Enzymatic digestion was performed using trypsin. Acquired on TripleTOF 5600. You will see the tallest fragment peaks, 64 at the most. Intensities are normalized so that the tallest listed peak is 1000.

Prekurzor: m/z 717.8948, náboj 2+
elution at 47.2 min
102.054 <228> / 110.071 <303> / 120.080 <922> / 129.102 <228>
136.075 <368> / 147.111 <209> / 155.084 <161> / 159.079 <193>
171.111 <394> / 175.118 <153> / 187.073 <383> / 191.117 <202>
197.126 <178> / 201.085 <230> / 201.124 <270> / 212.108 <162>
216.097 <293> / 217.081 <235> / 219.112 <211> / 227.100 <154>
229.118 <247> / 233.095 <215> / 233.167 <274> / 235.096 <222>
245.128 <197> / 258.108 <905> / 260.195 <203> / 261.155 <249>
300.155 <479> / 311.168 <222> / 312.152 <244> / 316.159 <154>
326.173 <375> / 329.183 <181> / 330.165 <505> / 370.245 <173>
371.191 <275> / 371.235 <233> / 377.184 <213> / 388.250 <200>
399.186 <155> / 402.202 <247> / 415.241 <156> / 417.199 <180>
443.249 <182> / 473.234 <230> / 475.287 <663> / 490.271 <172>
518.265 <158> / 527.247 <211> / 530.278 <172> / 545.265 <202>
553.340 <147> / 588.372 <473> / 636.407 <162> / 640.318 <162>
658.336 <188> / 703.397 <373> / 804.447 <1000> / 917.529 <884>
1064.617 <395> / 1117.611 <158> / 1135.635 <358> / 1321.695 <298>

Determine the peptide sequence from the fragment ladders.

The neutral mass of the precursor (m/z 717.8948, 2+) is 1433.775 Da.

Reading from the C-terminal end, the y series starts at water plus a proton (19.018):
y1 147.111: +128.093 = K
y2 260.195: +113.084 = L/I
y3 388.250: +128.055 = Q
y4 475.287: +87.037 = S
y5 588.372: +113.085 = L/I
y6 703.397: +115.025 = D
y7 804.447: +101.050 = T
y8 917.529: +113.082 = L/I
y10 1135.635: +218.106 = a gap (could be A + F, in either order)
y 1321.695: +186.060 = a gap (could be W, or A + D, or E + G, in either order)
From the last y ion up to MH+: 113.09 = L/I

b series, reading in from the N-terminus, initial value a proton (1.007):
b2 171.111: +170.104 = a gap (could be A + V, or G + L/I, in either order)
b3 300.155: +129.044 = E
b4 371.191: +71.036 = A
b5 518.265: +147.074 = F

The complement of y 1321.695 lies 57.02 from b 171.111: G

Assigned peptide IGEAFLTDLSQLK, theoretical mass 1433.777 Da. The steps do not tell L from I, so the letters chosen there are not shown by the ladders.

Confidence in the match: 99%
Peak labels: E immonium at 102.054 | F immonium at 120.080 | y1-H2O at 129.102 | y1 at 147.111 | b2 at 171.111 | internal AF-CO at 191.117 | internal EA at 201.085 | internal LS at 201.124 | internal SQ at 216.097 | internal TD at 217.081 | internal AF at 219.112 | internal DL at 229.118 | internal GEA at 258.108 | y2 at 260.195 | b3 at 300.155 | internal LSQ-H2O at 311.168 | internal LTD-H2O at 312.152 | internal LSQ at 329.183 | internal LTD at 330.165 | y3-H2O at 370.245 | b4 at 371.191 | y3-NH3 at 371.235 | y3 at 388.250 | internal TDLS at 417.199 | internal LTDL at 443.249 | y4 at 475.287 | b5 at 518.265 | y5 at 588.372 | y6 at 703.397 | y7 at 804.447 | y8 at 917.529 | y10-H2O at 1117.611 | y10 at 1135.635 | y12 at 1321.695